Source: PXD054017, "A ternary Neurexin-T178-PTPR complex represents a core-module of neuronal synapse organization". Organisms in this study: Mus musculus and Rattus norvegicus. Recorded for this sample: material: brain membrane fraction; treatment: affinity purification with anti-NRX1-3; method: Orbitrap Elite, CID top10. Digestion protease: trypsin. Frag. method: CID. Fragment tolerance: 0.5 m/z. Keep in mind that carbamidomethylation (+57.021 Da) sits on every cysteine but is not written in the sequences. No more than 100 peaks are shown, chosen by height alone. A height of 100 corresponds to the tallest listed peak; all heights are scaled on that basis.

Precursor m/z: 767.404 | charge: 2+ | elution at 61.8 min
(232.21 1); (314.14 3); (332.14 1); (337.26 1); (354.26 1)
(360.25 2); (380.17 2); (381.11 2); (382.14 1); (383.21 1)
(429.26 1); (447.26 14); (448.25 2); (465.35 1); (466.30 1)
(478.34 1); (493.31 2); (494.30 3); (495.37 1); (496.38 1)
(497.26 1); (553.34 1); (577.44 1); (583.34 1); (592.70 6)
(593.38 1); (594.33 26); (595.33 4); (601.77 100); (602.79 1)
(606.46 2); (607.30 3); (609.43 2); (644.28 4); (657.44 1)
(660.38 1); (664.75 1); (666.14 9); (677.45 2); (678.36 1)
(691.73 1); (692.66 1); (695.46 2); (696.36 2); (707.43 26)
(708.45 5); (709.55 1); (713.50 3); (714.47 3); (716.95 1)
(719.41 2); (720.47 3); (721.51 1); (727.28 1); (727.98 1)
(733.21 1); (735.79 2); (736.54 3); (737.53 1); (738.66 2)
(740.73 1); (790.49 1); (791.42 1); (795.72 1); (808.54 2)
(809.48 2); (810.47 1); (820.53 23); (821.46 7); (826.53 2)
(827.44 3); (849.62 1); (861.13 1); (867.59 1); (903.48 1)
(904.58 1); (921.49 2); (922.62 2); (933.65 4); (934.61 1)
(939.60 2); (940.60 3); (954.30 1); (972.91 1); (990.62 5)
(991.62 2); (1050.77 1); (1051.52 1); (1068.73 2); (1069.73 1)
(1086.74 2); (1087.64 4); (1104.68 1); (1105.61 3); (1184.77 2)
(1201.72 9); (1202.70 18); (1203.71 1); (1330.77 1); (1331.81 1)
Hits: {"TTEPN(deam)GLLLFSQGR": "medium", "TTEPNGLLLFSQGR with an M+1 precursor": "very low"}
Neutral mass: 1532.793 Da
Matched peaks, assuming the first:
mz,ion
360.25,y3
447.26,y4
594.33,y5
707.43,y6
820.53,y7
933.65,y8
990.62,y9
1105.61,y10
1202.70,y11
601.77,y11^2+
666.14,y12^2+
714.47,b7
827.44,b8
940.60,b9
314.14,b3-H2O
448.25,y4 isotope
595.33,y5 isotope
708.45,y6 isotope
821.46,y7 isotope
934.61,y8 isotope
991.62,y9 isotope
1203.71,y11 isotope